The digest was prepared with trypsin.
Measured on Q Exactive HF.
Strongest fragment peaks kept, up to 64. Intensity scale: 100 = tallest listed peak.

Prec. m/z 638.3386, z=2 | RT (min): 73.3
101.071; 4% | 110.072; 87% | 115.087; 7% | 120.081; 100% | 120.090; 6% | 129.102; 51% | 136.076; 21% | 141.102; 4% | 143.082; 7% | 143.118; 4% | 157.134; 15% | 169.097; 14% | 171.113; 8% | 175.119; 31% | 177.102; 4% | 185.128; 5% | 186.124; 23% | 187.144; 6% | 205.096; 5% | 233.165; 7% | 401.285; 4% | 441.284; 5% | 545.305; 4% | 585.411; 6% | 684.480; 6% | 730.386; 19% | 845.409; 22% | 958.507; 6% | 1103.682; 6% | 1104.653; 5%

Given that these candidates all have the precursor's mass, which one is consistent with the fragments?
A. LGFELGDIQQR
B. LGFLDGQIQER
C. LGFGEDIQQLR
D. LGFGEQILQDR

The answer is B. Looking at matched b and y ions, we get 3 for A, 6 for B, 3 for C and 3 for D.

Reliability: 0.99
Fragment matches: 175.119: y1, 545.305: y4, 730.386: y6, 845.409: y7, 958.507: y8, 171.113: b2, 143.118: a2, 101.071: imm. Q, 120.081: imm. F